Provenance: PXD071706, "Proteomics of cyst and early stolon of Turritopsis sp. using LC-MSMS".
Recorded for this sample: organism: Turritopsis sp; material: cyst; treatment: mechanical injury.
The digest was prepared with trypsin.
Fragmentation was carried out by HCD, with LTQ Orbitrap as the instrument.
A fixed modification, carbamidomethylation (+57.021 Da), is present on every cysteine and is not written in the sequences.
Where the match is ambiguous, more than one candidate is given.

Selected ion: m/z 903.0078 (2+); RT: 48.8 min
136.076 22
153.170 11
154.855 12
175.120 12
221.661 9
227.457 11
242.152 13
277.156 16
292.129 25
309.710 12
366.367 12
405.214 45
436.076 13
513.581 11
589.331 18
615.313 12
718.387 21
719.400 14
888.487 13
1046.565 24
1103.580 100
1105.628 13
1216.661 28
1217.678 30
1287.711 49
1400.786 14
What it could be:
1. IYQLAIGGTAVGTGLNTR: probable, 90%
Mods: none; Chemical formula: C79H133N23O25; Theoretical neutral mass: 1803.9843 Da; Backbone bonds with an ion: 9 of 17; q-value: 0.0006; Residues whose order the peaks leave open: I1-Y2, G8-T9, A10-V11, G12-T17
Peak annotations: 136.076 = imm Y, 175.120 = y1, 242.152 = internal-QL, 277.156 = b2, 292.129 = internal-YQ, 405.214 = b3, 589.331 = b5, 718.387 = y7, 888.487 = y9, 1046.565 = y11, 1103.580 = y12, 1216.661 = y13, 1287.711 = y14, 1400.786 = y15